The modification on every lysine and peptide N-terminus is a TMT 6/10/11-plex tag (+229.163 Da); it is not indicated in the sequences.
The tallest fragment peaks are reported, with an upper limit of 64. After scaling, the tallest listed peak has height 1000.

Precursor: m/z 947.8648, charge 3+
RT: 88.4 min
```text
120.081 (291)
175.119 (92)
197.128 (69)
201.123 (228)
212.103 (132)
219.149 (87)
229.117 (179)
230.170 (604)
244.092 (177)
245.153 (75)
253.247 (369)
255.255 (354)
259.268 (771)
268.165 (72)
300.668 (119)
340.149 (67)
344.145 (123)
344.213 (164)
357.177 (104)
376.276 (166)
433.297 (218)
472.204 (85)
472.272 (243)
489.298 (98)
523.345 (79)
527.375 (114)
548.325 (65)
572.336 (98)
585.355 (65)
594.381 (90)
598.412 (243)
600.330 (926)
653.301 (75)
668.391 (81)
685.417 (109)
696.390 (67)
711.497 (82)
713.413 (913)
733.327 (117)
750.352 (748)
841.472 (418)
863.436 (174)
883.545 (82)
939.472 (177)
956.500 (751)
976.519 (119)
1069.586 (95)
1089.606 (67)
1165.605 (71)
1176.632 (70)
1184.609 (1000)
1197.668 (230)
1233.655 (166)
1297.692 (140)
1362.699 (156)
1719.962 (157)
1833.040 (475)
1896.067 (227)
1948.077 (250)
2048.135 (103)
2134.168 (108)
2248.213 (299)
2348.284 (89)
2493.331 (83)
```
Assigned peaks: 376.276 y1 +K, 523.345 y2 +F, 594.381 y3 +A, 527.375 b3 +LAL, 598.412 b4 +A, 711.497 b5 +L, 883.545 b7 +GD, 1197.668 b10 +ENA, 120.081 F immonium, 230.170 tag ion
Likeliest peptide: LALALGDENAVPMPVAAAANEAFK (90%)
Modified residues: only the fixed ones; Calculated mass: 2840.5512 Da; Error: +7.5 ppm; Bond coverage: 8 of 23; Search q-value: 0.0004; Protein's organism: Pisum sativum; Precursor neutral mass: 2840.573 Da; Residues whose order the peaks leave open: L1-L3, G6-D7, E8-A10, V11-E21
Likely also present: NQQLQDLDLFVNSVDLKEGSLLLPNYNSR, 4+, precursor 948.52. Ions: 175.119 y1, 472.272 b2, 600.330 b3, 653.301 y5, 713.413 b4, 750.352 y6, 841.472 b5, 863.436 y7, 956.500 b6, 976.519 y8, 1069.586 b7, 1089.606 y9, 1176.632 y10, 1184.609 b8, 1233.655 y11, 1297.692 b9, 1362.699 y12, 1719.962 y13, 1833.040 y14, 1948.077 y15, 2134.168 y17, 2248.213 y18

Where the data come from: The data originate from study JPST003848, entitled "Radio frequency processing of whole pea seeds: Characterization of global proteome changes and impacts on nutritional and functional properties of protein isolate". Source organism: Lathyrus oleraceus subsp. oleraceus. Conditions of this sample: material: seed protein isolate. Proteins were proteolysed with trypsin. The instrument used was Q Exactive.